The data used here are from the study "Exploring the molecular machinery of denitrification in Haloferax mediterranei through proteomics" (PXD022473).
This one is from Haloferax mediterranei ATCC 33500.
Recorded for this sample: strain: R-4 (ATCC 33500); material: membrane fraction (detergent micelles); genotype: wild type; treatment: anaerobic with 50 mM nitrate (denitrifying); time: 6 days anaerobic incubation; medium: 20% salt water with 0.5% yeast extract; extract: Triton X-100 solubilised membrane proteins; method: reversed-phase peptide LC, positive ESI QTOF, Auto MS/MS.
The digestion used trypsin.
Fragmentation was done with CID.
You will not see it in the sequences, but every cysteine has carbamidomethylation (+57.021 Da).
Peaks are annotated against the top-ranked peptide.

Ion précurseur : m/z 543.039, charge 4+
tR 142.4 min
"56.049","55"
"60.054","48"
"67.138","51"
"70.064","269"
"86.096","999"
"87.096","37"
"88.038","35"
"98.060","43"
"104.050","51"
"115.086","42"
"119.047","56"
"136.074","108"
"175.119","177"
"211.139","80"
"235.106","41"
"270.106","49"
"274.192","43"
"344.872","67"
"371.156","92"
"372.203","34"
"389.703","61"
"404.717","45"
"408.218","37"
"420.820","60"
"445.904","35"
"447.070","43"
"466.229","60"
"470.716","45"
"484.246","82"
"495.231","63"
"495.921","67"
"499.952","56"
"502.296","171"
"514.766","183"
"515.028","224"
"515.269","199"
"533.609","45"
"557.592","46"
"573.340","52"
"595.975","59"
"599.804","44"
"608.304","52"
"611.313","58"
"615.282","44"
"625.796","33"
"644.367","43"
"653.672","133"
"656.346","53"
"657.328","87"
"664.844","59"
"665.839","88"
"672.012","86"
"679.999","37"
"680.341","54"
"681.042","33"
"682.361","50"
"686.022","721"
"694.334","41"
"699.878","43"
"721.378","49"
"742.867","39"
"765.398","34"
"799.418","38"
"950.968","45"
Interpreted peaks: no ion series assigned
Candidates, best first: unidentified
Measured neutral mass: 2168.127 Da